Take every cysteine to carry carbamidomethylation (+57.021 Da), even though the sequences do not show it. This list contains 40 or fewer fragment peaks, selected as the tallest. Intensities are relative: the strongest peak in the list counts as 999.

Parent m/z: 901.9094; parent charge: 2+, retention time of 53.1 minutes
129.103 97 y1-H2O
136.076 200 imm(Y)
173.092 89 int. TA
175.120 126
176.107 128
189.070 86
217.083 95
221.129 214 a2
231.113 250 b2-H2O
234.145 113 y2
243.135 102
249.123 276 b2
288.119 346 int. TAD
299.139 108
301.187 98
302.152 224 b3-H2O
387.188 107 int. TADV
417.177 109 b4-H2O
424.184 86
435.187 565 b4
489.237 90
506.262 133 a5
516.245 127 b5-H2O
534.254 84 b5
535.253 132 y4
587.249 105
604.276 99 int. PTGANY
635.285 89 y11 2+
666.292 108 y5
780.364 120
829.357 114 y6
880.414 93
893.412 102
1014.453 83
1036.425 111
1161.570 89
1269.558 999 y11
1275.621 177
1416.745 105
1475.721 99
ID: FTADVPTGANYMWDSK, probability 99%
PTMs: none | Formula: C81H115N19O26S | Calculated mass: 1801.7981 Da | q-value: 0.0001 | Neutral mass: 1801.804 Da

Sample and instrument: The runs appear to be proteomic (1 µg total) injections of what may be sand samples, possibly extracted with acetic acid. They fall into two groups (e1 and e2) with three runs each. Protein digestion was performed with trypsin. MS2 fragmentation method: HCD.